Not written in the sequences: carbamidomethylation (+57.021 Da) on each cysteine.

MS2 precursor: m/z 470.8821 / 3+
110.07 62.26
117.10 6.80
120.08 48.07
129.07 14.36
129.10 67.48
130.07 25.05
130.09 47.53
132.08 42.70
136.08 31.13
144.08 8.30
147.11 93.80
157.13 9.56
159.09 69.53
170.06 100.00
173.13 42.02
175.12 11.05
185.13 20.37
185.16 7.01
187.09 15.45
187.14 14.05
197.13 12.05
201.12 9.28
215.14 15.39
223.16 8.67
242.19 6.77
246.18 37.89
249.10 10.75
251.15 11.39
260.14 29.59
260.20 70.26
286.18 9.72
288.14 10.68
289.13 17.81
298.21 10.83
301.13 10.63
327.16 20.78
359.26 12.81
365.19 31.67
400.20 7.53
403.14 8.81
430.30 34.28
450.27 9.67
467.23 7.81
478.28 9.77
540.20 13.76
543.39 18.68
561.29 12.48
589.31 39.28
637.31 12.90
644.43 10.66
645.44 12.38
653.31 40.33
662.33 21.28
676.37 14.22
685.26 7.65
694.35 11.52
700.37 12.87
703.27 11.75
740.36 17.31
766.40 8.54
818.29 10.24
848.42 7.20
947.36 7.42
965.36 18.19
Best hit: WFDYHTGEDIK
Assignment confidence: 99%
Also possible: none found
Calculated monoisotopic mass: 1409.6252 Da | Intensity explained: 37% | Backbone bonds with an ion: 5 of 10 | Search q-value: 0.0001 | Order not shown by the fragments: W1-Y4, G7-D9
Ions assigned: 110.07 is immonium H, 120.08 is immonium F, 129.10 is y1-H2O, 130.09 is y1-NH3, 136.08 is immonium Y, 147.11 is y1, 159.09 is immonium W, 242.19 is y2-H2O, 260.20 is y2, 400.20 is y7²⁺, 403.14 is int TGED, 561.29 is y5, 662.33 is y6
Likely interfering peptide: VQHITDATLAIVK (3+, m/z 470.28): 246.18 is y2, 359.26 is y3, 365.19 is b3, 430.30 is y4, 478.28 is b4, 543.39 is y5, 644.43 is y6, 694.35 is b6

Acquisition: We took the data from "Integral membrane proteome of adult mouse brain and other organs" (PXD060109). Sample: Mus musculus. Sample details: genotype: wild type; material: intestine; extract: integral membrane fraction (carbonate-extracted); time: adult. Proteins were cut into peptides with trypsin.